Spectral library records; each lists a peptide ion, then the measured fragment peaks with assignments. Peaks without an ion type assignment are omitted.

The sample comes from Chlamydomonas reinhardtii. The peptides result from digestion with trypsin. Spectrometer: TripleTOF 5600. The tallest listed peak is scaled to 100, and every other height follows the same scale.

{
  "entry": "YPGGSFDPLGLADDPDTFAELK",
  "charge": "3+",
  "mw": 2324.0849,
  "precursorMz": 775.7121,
  "data": [[260.19,31,"y2"],[371.23,10,"y3-H2O"],[460.28,23,"y4"],[460.74,17,"y8++"],[561.23,68,"internal PGGSFD"],[607.34,14,"y5"],[661.29,15,"internal PDTFAE"],[708.40,24,"y6"],[724.29,61,"b7"],[821.35,12,"b8"],[823.43,15,"y7"],[920.48,100,"y8"],[934.43,18,"b9"],[963.46,13,"a10"],[973.45,12,"b10-H2O"],[991.47,71,"b10"],[1035.50,26,"y9"],[1104.55,21,"b11"],[1150.54,56,"y10"],[1221.57,32,"y11"],[1405.65,12,"b14"]]
}
Assignment confidence: 0.98